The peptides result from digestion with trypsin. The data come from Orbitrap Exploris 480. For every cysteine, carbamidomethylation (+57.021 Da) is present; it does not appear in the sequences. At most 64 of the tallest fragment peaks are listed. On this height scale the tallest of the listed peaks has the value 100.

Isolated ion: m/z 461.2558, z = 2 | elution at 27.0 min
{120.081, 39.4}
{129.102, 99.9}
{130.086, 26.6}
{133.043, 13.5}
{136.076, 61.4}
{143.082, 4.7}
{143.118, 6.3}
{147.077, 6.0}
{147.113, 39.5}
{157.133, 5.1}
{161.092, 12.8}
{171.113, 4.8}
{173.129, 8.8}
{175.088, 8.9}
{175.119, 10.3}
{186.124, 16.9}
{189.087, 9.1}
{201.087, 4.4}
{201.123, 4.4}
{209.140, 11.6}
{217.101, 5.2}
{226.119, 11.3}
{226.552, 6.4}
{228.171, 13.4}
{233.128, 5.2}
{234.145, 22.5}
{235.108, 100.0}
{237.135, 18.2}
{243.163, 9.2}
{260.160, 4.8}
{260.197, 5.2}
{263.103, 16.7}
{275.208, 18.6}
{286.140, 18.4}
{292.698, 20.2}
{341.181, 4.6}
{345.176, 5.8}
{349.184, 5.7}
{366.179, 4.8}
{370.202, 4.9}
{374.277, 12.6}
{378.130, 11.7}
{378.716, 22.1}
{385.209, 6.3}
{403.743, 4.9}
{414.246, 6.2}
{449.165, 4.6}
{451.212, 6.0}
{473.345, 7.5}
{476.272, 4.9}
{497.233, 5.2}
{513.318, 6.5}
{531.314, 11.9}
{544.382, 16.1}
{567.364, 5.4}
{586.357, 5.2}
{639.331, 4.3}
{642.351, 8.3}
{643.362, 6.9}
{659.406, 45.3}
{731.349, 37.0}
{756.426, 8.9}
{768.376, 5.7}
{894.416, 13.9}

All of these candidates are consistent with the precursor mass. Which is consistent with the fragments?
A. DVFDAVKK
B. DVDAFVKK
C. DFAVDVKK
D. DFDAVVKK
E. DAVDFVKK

D, namely DFDAVVKK. Per candidate, the matched b and y ions number 4 for A, 4 for B, 6 for C, 10 for D and 5 for E.

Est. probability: 0.99
Fragment ions:
235.108: a2
129.102: y1-H2O
659.406: y6
147.113: y1
120.081: imm F
130.086: y1-NH3
275.208: y2
286.140: DAV internal
263.103: b2
544.382: y5
374.277: y3
378.130: b3
473.345: y4
385.209: DAVV internal
403.743: y7++
449.165: b4